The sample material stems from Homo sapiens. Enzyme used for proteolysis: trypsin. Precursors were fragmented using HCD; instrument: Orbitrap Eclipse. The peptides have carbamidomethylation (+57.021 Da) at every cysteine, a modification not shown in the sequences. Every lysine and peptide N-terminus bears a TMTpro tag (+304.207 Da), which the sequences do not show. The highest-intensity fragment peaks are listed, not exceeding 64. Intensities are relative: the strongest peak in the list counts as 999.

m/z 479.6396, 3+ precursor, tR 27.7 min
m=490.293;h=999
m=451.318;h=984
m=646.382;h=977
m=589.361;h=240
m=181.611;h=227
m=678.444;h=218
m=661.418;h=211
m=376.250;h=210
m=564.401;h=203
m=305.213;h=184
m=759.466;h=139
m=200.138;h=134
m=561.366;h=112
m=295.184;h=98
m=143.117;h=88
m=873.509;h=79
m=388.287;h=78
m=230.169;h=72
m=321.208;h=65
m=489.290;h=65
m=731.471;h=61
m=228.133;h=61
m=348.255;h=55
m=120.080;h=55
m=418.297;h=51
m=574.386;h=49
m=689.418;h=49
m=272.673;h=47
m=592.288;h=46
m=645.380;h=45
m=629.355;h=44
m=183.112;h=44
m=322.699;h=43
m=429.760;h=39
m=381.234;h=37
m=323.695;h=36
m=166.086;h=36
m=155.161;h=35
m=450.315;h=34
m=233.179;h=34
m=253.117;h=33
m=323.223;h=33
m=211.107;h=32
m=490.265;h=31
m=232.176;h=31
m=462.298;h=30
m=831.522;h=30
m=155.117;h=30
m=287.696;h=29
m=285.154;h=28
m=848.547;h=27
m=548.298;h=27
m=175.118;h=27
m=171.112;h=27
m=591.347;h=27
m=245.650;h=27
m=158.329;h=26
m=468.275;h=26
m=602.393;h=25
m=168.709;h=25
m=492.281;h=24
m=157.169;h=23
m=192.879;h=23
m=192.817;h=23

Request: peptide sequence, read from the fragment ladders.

Precursor m/z = 479.6396, charge = 3+, neutral mass = 1435.897 Da.

y series, read from the C-terminus, beginning at water plus a proton (19.018):
y1 451.318: +432.300 = K(+304.21)
y2 564.401: +113.083 = L/I
y3 678.444: +114.043 = N
y5 848.547: +170.103 = perhaps A + V, or G + L/I (order unknown)
Interval from the last y ion to the full peptide (MH+): 588.36 = perhaps Q + R, after taking off the terminal +304.21 (order unknown)

Reading the b ions from the N-terminus, with a proton (1.007) as the start:
b1 376.250: +375.243 = A with the terminal +304.21
b2 490.293: +114.043 = N
b3 589.361: +99.068 = V
b4 646.382: +57.021 = G
b5 759.466: +113.084 = L/I
b6 873.509: +114.043 = N
Beyond the last b ion, up to the whole peptide (MH+, less water): 545.38 = perhaps K(+304.21) + L/I (order unknown)

Answer: the peptide is ANVGLNLK, with calculated mass 1435.901 Da. The mass differences alone cannot distinguish L from I.

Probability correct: 99%
Assigned peaks: 143.117 internal-GL-CO | 171.112 internal-GL | 200.138 internal-LN-CO | 228.133 internal-LN | 285.154 internal-GLN | 305.213 tag ion | 348.255 a1 | 376.250 b1 | 451.318 y1 | 462.298 a2 | 490.293 b2 | 561.366 a3 | 564.401 y2 | 589.361 b3 | 629.355 b4-NH3 | 646.382 b4 | 661.418 y3-NH3 | 678.444 y3 | 731.471 a5 | 759.466 b5 | 831.522 y5-NH3 | 848.547 y5 | 873.509 b6